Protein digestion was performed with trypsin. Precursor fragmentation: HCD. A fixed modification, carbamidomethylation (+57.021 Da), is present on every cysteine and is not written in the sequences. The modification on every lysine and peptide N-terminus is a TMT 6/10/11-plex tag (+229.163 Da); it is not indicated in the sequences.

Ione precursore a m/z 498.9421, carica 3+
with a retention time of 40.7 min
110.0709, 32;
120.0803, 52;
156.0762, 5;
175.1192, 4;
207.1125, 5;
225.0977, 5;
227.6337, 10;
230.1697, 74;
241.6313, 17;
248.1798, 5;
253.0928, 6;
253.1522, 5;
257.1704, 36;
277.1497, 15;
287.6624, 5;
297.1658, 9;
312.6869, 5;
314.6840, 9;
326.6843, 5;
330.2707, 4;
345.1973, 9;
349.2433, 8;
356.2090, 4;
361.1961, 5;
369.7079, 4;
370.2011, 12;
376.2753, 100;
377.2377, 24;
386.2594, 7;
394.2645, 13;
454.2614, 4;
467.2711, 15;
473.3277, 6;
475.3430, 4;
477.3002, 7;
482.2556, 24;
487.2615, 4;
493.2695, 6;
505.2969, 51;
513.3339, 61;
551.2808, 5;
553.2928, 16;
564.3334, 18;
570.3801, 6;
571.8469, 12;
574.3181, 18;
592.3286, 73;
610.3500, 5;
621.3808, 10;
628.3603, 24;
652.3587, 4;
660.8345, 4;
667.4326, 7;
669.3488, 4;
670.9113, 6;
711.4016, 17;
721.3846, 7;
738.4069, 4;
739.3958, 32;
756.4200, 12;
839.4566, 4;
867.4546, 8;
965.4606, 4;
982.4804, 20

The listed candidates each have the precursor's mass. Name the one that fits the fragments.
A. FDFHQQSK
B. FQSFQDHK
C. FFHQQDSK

The answer is B, FQSFQDHK.

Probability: 0.99
Fragment annotation:
110.0709 immonium H
120.0803 immonium F
225.0977 DH-CO internal
230.1697 tag ion
253.0928 DH internal
257.1704 y2++
314.6840 y3++
349.2433 a1
369.7079 y4-H2O++
370.2011 y4-NH3++
376.2753 y1
377.2377 b1
477.3002 a2
493.2695 precursor-NH3+++
505.2969 b2
513.3339 y2
551.2808 y7-NH3++
564.3334 a3
574.3181 b3-H2O
592.3286 b3
610.3500 y3-H2O
628.3603 y3
711.4016 a4
721.3846 b4-H2O
738.4069 y4-H2O
739.3958 b4
756.4200 y4
839.4566 a5
867.4546 b5
965.4606 b6-NH3
982.4804 b6
Probably co-isolated: DHAVVVGVYRPPPK, charge 4, m/z 498.80; its peaks: y2 473.3277, b2 482.2556, b3 553.2928, y3 570.3801, b4 652.3587, y4 667.4326